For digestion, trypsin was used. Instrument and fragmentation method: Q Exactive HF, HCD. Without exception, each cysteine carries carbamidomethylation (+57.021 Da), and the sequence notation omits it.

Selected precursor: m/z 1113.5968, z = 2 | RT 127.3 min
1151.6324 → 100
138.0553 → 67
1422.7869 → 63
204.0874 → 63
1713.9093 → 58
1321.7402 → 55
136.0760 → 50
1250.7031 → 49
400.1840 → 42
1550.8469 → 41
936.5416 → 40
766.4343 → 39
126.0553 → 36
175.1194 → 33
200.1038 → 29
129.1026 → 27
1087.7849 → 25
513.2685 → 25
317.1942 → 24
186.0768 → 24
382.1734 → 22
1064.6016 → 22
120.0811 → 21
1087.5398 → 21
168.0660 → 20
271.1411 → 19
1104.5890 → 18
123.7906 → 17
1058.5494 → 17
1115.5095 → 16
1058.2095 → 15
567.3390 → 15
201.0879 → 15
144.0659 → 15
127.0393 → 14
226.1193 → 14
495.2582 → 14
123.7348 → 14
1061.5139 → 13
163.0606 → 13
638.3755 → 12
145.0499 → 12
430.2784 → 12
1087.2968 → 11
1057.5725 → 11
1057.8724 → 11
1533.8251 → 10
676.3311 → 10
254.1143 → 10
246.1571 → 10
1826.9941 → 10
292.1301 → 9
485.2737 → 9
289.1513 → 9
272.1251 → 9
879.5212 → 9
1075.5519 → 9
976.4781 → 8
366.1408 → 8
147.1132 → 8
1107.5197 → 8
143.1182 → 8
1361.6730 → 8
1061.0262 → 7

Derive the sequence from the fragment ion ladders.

Precursor record: m/z 1113.5968 | charge 2+ | neutral mass 2225.179 Da.

y ions in order from the C-terminus, measured from water plus a proton (19.018):
y1 175.1194: +156.1016 = R
y2 246.1571: +71.0377 = A
y3 317.1942: +71.0371 = A
y4 430.2784: +113.0842 = L/I
y5 567.3390: +137.0606 = H
y6 638.3755: +71.0365 = A
y? 766.4343: +128.0588 = a gap that could be Q, or A + G
y? 879.5212: +113.0869 = L/I
y? 936.5416: +57.0204 = G
y? 1064.6016: +128.0600 = Q
y? 1151.6324: +87.0308 = S
y? 1250.7031: +99.0707 = V
y? 1321.7402: +71.0371 = A
y? 1422.7869: +101.0467 = T
y? 1550.8469: +128.0600 = Q
y? 1713.9093: +163.0624 = Y
y? 1826.9941: +113.0848 = L/I
From the last y ion up to MH+: 399.19 = a gap of unknown composition

For the b series, read from the N-terminus and start from a proton (1.007):
b2 201.0879: +200.0806 = a gap that could be A + E
b3 272.1251: +71.0372 = A
b4 400.1840: +128.0589 = Q
b5 513.2685: +113.0845 = L/I
b6 676.3311: +163.0626 = Y
b? 976.4781: +300.1470 = a gap of unknown composition
b? 1075.5519: +99.0738 = V

Sequence with mass gaps: <200.0806>AQLYQTAVSQGL<128.0588>AHLAAR. I and L are not distinguished.

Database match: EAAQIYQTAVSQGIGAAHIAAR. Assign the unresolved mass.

EA accounts for the 200.0806 gap (calc. 200.080).
GA accounts for the 128.0588 gap (calc. 128.059).
Whole peptide: calculated 2225.155 Da, measured 2225.179.

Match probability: 0.99
Annotated peaks: 136.0760 immonium Y; 175.1194 y1+; 200.1038 internal AQ; 201.0879 b2+; 246.1571 y2+; 254.1143 b3-H2O+; 271.1411 internal AAQ; 272.1251 b3+; 292.1301 internal YQ; 317.1942 y3+; 382.1734 b4-H2O+; 400.1840 b4+; 430.2784 y4+; 485.2737 a5+; 495.2582 b5-H2O+; 513.2685 b5+; 567.3390 y5+; 638.3755 y6+; 676.3311 b6+; 766.4343 y8+; 879.5212 y9+; 936.5416 y10+; 976.4781 b9+; 1064.6016 y11+; 1075.5519 b10+; 1104.5890 p-H2O++; 1151.6324 y12+; 1250.7031 y13+; 1321.7402 y14+; 1422.7869 y15+; 1533.8251 y16-NH3+; 1550.8469 y16+; 1713.9093 y17+; 1826.9941 y18+